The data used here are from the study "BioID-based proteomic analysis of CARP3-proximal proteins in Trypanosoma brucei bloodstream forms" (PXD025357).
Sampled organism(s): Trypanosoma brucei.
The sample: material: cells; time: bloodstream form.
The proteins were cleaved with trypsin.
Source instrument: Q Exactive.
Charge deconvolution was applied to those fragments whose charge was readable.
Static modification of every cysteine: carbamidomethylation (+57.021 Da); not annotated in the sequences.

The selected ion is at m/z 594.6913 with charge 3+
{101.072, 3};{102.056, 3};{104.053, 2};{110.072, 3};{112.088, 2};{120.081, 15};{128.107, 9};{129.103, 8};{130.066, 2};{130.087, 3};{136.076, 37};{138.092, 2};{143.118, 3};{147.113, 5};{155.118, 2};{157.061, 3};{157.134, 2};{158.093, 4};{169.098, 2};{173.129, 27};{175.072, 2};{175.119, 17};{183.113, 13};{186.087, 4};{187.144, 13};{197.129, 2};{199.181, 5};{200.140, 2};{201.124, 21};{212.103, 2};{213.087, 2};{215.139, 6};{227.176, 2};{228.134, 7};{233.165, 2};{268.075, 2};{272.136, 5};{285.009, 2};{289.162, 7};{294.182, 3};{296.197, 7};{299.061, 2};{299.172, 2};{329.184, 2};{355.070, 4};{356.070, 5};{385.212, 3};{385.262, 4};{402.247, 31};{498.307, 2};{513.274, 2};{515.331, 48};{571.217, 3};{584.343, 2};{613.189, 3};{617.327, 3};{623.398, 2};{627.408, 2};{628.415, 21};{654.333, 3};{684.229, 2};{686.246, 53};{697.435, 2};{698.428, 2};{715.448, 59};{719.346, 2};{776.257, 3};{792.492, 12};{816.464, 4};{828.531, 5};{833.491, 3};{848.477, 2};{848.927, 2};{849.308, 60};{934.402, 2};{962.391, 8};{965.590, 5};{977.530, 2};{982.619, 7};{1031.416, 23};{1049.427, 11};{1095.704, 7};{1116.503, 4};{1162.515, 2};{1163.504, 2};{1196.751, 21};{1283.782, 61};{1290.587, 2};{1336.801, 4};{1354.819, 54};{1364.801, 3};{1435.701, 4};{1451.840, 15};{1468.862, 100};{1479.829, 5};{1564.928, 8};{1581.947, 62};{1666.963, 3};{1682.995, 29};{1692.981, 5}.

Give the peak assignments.
175.119,y1 +R
982.619,y8
1095.704,y9 +I
1196.751,y10 +T
1283.782,y11 +S
1354.819,y12 +A
1468.862,y13 +N
1581.947,y14 +L
1682.995,y15 +T
201.124,b2 +VT
158.093,y1-17
623.398,y5-17
965.590,y8-17
1336.801,y12-18
1451.840,y13-17
1564.928,y14-17
833.491,y15-17^2
183.113,b2-18
296.197,b3-18
173.129,a2
186.087,internal NA
187.144,internal TL-28
197.129,internal TL-18
200.140,internal LN-28
215.139,internal TL
228.134,internal LN
299.172,internal LNA
329.184,internal TLN
101.072,Imm-Q
112.088,Imm-R-17

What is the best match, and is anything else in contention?
VTLNASTITQLVRPLR
Confidence: 99%